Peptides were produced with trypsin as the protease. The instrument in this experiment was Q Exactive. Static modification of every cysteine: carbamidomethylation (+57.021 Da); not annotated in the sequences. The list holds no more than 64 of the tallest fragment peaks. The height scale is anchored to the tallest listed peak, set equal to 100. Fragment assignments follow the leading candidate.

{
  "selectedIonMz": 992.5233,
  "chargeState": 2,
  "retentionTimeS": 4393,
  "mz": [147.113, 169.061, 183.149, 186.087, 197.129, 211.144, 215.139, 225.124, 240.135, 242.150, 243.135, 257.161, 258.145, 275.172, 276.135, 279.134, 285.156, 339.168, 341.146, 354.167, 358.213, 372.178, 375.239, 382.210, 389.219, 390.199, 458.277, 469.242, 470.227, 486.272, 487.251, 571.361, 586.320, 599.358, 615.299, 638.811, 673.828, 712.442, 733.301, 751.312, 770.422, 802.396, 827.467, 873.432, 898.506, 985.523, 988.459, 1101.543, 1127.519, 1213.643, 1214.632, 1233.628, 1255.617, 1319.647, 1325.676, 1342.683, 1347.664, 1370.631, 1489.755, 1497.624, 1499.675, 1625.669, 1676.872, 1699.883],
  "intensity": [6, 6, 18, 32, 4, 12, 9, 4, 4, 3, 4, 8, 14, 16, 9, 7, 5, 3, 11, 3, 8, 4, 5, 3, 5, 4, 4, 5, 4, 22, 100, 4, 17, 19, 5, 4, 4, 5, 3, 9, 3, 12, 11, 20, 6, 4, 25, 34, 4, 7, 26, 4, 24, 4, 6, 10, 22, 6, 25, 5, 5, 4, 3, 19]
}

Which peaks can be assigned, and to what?
147.113	y1
169.061	b2-NH3
183.149	int(PI-CO)
186.087	b2
197.129	int(VP)
211.144	int(PI)
242.150	int(QI)
257.161	a3
258.145	y2-NH3
275.172	y2
276.135	int(FQ)
285.156	b3
341.146	int(PDQ)
358.213	int(PIF)
382.210	b4
389.219	int(IFQ)
390.199	y3
469.242	y4-H2O
470.227	y4-NH3
486.272	int(PIFQ)
487.251	y4
586.320	y5
599.358	int(PIFQI)
712.442	int(PIFQIL)
770.422	b7
802.396	y7
873.432	y8
988.459	y9
1101.543	y10
1214.632	y11
1342.683	y12
1489.755	y13
1699.883	y15

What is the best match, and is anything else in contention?
ANVPIFQILDASEVPDQK
How sure: confident, 99%

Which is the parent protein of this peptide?
Chain length determinant protein (TPHV1_60117, A0A0B7GWS1, Treponema phagedenis), residues 267 to 284; it is shared, with other genes numbering 1.